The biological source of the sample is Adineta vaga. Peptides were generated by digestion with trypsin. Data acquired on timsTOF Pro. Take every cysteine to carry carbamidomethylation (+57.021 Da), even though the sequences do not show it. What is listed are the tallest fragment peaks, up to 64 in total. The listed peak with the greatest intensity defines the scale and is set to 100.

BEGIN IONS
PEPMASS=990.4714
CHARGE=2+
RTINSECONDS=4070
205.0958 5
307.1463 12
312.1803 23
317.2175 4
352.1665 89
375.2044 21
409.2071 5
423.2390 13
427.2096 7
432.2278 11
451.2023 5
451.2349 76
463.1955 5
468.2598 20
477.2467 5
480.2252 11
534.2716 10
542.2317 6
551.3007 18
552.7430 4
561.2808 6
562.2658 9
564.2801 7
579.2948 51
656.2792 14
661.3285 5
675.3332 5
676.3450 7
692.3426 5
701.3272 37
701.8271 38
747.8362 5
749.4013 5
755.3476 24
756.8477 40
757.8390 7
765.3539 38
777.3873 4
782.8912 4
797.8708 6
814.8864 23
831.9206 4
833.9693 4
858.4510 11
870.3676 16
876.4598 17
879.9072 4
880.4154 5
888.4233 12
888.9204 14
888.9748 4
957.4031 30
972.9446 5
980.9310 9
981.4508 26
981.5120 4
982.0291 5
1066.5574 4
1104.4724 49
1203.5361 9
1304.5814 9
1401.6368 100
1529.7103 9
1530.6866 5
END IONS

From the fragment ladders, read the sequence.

The precursor has m/z 990.4714 and charge 2+, which gives a neutral mass of 1978.928 Da.

y series (read from the C-terminus; start 19.018, water plus a proton):
y2 312.1803: +293.1625 = a gap, perhaps H + R
y3 427.2096: +115.0293 = tentatively D
y4 542.2317: +115.0221 = D
y5 656.2792: +114.0475 = N
y6 755.3476: +99.0684 = V
y7 870.3676: +115.0200 = D
y8 957.4031: +87.0355 = S
y9 1104.4724: +147.0693 = F
y10 1203.5361: +99.0637 = V
y11 1304.5814: +101.0453 = T
y12 1401.6368: +97.0554 = P
y13 1529.7103: +128.0735 = Q
Step from the last y ion to MH+: 450.23 = an open gap

b ions: N-terminus first, starting mass one proton (1.007):
b2 205.0958: +204.0885 = a gap, perhaps F + G
b3 352.1665: +147.0707 = F
b4 451.2349: +99.0684 = V
b5 579.2948: +128.0599 = Q
b6 676.3450: +97.0502 = P
b7 777.3873: +101.0423 = T
b8 876.4598: +99.0725 = V

The steps fix (204.0885 Da)FVQPTVFSDVND(115.0293 Da)(293.1625 Da), where a mass stands for residues that they leave open.

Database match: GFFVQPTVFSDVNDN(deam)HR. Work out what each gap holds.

204.0885 Da is GF, whose residues add up to 204.090.
115.0293 Da is N(deam), whose residues add up to 115.027.
293.1625 Da is HR, whose residues add up to 293.160.
The whole peptide comes to 1978.917 Da, against 1978.928 measured.

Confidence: 98%
Peak identities:
b2: 205.0958
y2: 312.1803
b3: 352.1665
int. FVQ: 375.2044
a4: 423.2390
y3: 427.2096
b4: 451.2349
y4: 542.2317
a5: 551.3007
y9^2: 552.7430
b5-H2O: 561.2808
b5-NH3: 562.2658
b5: 579.2948
y5: 656.2792
b6: 676.3450
y12^2: 701.3272
y12^2 iso1: 701.8271
a7: 749.4013
y6: 755.3476
y13-NH3^2: 756.8477
y13^2: 765.3539
b7: 777.3873
y14^2: 814.8864
b8-H2O: 858.4510
y7: 870.3676
b8: 876.4598
y15-NH3^2: 879.9072
y15-NH3^2 iso1: 880.4154
y15^2: 888.4233
y15^2 iso1: 888.9204
y8: 957.4031
parent-H2O^2: 981.4508
y9: 1104.4724
y10: 1203.5361
y11: 1304.5814
y12: 1401.6368
y13: 1529.7103